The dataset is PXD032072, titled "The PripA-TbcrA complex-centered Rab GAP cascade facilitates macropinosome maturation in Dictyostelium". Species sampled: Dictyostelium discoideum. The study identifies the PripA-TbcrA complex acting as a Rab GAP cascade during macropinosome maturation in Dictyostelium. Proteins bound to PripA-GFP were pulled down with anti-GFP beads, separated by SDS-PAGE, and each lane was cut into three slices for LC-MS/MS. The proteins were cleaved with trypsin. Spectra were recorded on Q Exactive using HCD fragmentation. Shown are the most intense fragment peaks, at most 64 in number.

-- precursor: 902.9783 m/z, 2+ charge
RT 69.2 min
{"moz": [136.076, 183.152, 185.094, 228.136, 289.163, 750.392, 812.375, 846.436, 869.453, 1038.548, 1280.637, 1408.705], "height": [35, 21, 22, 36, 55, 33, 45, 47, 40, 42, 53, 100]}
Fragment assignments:
m/z 289.16: y2
m/z 812.38: y6
m/z 1038.55: y8
m/z 1280.64: y10
m/z 1408.71: y11
m/z 846.44: y14 2+
m/z 750.39: b7-NH3
m/z 183.15: a2
m/z 185.09: int(PS)
m/z 228.14: int(VQ)
Plausible peptides:
1. IPSVQNQLLNFFDNR (90%)
PTMs: none
Chemical formula: C81H125N23O24
Explained intensity: 86%
Backbone bonds with an ion: 6 of 14
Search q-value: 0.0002
From protein: Heat shock 70-related protein 5 (DDB_G0285709, Q54MR6)
Position in protein: 355-369